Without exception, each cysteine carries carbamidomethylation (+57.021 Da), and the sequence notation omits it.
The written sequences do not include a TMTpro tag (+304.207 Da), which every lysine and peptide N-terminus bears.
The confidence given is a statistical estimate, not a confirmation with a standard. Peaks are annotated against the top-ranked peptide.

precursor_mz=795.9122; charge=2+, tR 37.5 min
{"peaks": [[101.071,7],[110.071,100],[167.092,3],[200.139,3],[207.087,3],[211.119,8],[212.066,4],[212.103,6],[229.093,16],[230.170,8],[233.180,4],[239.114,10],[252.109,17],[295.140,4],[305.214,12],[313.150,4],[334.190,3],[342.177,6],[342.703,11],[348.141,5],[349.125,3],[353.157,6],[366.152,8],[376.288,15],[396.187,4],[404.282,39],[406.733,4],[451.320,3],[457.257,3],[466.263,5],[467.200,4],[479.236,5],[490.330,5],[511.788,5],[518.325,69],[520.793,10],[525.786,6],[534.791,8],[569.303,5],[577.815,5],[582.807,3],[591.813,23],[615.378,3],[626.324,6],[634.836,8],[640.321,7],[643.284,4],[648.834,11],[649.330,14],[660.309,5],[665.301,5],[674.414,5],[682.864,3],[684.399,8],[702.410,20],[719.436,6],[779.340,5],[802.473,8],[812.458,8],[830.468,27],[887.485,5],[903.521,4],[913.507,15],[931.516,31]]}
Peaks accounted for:
m/z 660.309: y5
m/z 404.282: b1 +V
m/z 518.325: b2 +N
m/z 615.378: b3 +P
m/z 702.410: b4 +S
m/z 830.468: b5 +Q
m/z 931.516: b6 +T
m/z 534.791: b7^2+ +H
m/z 591.813: b8^2+ +N
m/z 648.834: b9^2+ +N
m/z 643.284: y5-17
m/z 684.399: b4-18
m/z 812.458: b5-18
m/z 913.507: b6-18
m/z 525.786: b7-18^2+
m/z 582.807: b8-18^2+
m/z 640.321: b9-17^2+
m/z 376.288: a1
m/z 490.330: a2
m/z 674.414: a4
m/z 802.473: a5
m/z 903.521: a6
m/z 211.119: internal TH-28
m/z 212.103: internal NP
m/z 229.093: internal NN
m/z 239.114: internal TH
m/z 252.109: internal HN
m/z 295.140: internal PSQ-18
m/z 313.150: internal PSQ
m/z 342.177: internal NNL
m/z 353.157: internal THN
m/z 366.152: internal HNN
m/z 467.200: internal THNN
m/z 479.236: internal HNNL
m/z 665.301: internal PSQTHN
m/z 101.071: imm Q
m/z 110.071: imm H
m/z 305.214: whole tag
m/z 649.330: b9^2+ iso1
What it could be:
  VNPSQTHNNLY (0.99)
Modifications: only the fixed ones
Elemental formula: C63[13C]7H108N18[15N]2O22
Matched intensity: 82%
Protein match: Protein transport protein Sec23B (SEC23B, Q15437)
Position in protein: 724-734
Measured neutral mass: 1589.810 Da
Termini: one end was not made by the enzyme
Order taken from the database: L10-Y11

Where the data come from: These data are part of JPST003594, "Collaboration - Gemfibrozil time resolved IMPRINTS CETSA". Sample source (organism): Homo sapiens. Experimental condition: strain: PC3; fraction: 7. Cleavage enzyme: trypsin. Mass spectrometer Q Exactive, fragmentation HCD.